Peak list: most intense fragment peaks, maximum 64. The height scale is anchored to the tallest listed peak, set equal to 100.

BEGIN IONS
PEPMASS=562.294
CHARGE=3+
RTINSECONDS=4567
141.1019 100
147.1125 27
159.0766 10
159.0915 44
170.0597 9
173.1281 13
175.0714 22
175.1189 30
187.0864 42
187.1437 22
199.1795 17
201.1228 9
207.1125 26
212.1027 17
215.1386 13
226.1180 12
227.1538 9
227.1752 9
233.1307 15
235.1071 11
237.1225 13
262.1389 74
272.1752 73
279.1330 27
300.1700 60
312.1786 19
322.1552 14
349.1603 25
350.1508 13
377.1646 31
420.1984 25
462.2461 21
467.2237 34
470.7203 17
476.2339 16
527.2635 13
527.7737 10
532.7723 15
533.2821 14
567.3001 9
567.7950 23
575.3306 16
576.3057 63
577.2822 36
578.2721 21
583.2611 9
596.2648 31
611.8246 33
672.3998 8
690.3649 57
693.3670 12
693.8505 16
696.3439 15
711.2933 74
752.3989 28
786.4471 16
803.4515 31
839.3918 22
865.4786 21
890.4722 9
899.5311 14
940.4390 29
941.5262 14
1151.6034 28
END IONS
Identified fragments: y1 +K at 147.11, y2 +D at 262.14, y3 +D at 377.16, y4 +V at 476.23, y5 +T at 577.28, y6 +I at 690.36, y7 +I at 803.45, y9^2 +NH at 527.77, y10 +P at 1151.60, y10^2 at 576.31, y11^2 +A at 611.82, b2 +LW at 300.17, y8-NH3^2 at 462.25, y10-H2O^2 at 567.30, y10-NH3^2 at 567.80, a2 at 272.18, TV-CO internal at 173.13, IT-CO internal at 187.14, II-CO internal at 199.18, TV internal at 201.12, YA-CO internal at 207.11, PN internal at 212.10, IT internal at 215.14, II internal at 227.18, YA internal at 235.11, WY-CO internal at 322.16, PNH internal at 349.16, WY internal at 350.15, APNH internal at 420.20, PNHII internal at 575.33, imm W at 159.09
Leading candidate: LWYAPNHIITVDDK
Estimated confidence: 0.98
Not ruled out: n/a
Molecular formula: C79H117N19O22
Calculated monoisotopic mass: 1683.8621 Da
Bonds covered: 11 of 13
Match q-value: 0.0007
Taxon: Rattus norvegicus
Precursor neutral mass: 1683.860 Da
Residues whose order the peaks leave open: L1-W2, N6-H7

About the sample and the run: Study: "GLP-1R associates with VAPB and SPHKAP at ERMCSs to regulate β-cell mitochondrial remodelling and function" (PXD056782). The sample material stems from Rattus norvegicus. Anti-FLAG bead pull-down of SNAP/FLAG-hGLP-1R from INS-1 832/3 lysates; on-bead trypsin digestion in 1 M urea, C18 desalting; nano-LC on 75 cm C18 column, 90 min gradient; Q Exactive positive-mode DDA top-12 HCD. Proteins were cut into peptides with trypsin. How were the spectra acquired? On Q Exactive, using HCD.